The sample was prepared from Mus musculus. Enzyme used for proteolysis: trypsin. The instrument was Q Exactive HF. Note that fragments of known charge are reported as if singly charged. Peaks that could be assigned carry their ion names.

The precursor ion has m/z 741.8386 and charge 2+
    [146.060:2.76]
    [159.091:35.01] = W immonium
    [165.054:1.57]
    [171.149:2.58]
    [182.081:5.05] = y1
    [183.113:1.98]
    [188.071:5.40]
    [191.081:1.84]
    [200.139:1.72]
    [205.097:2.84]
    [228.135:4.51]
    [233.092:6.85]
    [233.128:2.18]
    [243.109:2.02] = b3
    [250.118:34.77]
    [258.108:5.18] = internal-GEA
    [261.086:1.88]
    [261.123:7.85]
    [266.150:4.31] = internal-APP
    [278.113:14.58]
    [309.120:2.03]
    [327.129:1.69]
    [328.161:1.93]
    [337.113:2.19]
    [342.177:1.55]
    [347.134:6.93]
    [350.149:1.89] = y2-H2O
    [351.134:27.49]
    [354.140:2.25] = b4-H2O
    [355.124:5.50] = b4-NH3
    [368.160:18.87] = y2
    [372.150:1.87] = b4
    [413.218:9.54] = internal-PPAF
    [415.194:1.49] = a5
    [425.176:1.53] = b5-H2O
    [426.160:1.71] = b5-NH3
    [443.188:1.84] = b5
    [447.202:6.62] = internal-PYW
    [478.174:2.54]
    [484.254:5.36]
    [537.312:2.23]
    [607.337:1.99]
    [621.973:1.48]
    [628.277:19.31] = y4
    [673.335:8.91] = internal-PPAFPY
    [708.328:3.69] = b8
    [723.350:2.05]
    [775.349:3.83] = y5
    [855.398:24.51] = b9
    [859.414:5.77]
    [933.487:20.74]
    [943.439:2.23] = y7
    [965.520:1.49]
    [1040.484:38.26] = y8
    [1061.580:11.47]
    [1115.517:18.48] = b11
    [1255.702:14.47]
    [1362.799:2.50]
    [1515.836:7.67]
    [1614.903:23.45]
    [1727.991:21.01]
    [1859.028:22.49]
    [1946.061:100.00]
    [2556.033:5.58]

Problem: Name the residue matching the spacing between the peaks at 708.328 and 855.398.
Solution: The observed gap, 147.070, agrees with the residue mass of phenylalanine (F), 147.068.

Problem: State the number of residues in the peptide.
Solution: It has 13 residues.

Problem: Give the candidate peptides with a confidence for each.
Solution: ANGEAPPAFPYWY, confident

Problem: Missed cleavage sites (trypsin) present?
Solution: Missed cleavages: none.